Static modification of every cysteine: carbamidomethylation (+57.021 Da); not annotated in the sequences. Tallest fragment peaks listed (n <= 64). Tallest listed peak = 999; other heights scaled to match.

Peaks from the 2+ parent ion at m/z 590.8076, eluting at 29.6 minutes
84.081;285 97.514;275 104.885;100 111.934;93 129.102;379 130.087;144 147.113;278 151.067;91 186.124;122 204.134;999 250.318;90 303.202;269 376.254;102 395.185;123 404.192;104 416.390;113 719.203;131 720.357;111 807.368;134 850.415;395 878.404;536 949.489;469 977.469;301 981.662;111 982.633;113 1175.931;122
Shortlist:
* SSRFGGQSAVGK (prob. 90%)
PTMs: none | Formula: C49H81N17O17 | Error: +0.9 ppm | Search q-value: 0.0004 | Observed mass: 1179.601 Da | Order not fixed by the main ion series: S1-S8
Ions assigned: 84.08 imm(K-NH3), 129.10 y(1)-H2O, 130.09 y(1)-NH3, 147.11 y(1), 186.12 y(2)-H2O, 204.13 y(2), 303.20 y(3), 395.19 b(8)-H2O^2+, 404.19 b(8)^2+, 807.37 b(8), 850.42 a(9), 878.40 b(9), 949.49 a(10), 977.47 b(10)

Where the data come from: The study covers Leishmania tarentolae and Trypanosoma cruzi cruzi. Protein cleavage by trypsin. The measurements were made on Q Exactive.